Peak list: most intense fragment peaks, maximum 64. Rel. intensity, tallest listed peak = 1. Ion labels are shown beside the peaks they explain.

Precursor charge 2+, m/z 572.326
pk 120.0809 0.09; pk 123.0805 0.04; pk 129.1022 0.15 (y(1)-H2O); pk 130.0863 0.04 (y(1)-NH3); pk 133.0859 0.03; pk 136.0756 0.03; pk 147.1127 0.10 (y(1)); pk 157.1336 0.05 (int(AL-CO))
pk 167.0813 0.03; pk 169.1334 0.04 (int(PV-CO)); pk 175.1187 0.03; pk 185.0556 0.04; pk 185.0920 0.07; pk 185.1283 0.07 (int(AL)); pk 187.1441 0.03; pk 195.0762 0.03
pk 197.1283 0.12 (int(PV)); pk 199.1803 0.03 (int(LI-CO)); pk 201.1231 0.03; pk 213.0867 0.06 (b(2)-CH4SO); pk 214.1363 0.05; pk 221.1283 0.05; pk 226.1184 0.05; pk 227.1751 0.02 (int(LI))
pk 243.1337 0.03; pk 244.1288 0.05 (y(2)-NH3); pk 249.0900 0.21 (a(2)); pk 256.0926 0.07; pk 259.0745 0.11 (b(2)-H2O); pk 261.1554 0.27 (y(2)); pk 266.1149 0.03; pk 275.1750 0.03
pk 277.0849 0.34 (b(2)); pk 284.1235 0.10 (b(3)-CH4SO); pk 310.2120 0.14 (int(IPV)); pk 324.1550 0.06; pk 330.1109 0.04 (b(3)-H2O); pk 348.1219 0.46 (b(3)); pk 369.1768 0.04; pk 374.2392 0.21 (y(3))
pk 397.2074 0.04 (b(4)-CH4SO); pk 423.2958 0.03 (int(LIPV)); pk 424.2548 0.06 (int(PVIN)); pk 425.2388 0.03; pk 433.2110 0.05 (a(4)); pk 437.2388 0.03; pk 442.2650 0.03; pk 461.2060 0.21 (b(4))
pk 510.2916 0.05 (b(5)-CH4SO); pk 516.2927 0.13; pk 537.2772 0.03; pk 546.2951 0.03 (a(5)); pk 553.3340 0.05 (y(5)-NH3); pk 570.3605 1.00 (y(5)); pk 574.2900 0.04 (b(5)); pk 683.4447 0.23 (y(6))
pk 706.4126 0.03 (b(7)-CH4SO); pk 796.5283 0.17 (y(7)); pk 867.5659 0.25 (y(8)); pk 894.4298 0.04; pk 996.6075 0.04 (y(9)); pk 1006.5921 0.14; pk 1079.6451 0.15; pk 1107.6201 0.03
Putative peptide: M[Oxidation]EALIPVINK
Estimated probability: 0.99
Close rivals: nothing close
PTMs: oxidation on M1
Elemental formula: C51H90N12O15S
Cleavages seen: 8 of 9
Organism: Homo sapiens
Order not fixed by the main ion series: P6-V7

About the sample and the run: organism=Homo sapiens. Digestion protease: trypsin. Acquired on Q Exactive HF. Charge deconvolution was applied to those fragments whose charge was readable.